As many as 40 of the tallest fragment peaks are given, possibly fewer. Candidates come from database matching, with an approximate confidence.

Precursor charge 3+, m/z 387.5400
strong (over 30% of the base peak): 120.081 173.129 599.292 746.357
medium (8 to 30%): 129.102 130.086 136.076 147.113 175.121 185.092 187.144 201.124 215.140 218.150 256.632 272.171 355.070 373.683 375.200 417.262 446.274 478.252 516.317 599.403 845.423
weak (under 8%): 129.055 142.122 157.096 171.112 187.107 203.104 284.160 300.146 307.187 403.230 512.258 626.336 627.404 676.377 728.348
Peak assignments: y6 = 746.357 | imm(F) = 120.081 | y5 = 599.292 | TV-CO internal = 173.129 | y1 = 175.121 | y7 = 845.423 | TT-H2O internal = 185.092 | y6(2+) = 373.683 | a2 = 187.144 | TV internal = 201.124 | y3 = 375.200 | y4(2+) = 256.632 | b2 = 215.140 | y5(2+) = 300.146 | TT internal = 203.104 | y4 = 512.258 | y6-H2O = 728.348
First choice: ITTVFSHAQ[+0.9840]R [secure, 98%]
Modified residues: deamidation on Q9 | Molecular formula: C51H81N15O16 | Calculated mass: 1159.5986 Da | Precursor error: -0.3 ppm | Share of listed intensity explained: 62% | Bonds covered: 7 of 9 | From protein: 40S ribosomal protein S27 (LOC118278112, Q962Q3) | Protein positions: 43-52 | Species: Spodoptera frugiperda | Observed mass: 1159.598 Da | Order not fixed by the main ion series: I1-T2, A8-Q9

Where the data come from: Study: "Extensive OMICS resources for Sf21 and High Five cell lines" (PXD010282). Organisms in this study: Spodoptera frugiperda and Trichoplusia ni. Digestion of the proteins employed trypsin. Charge deconvolution was applied to those fragments whose charge was readable.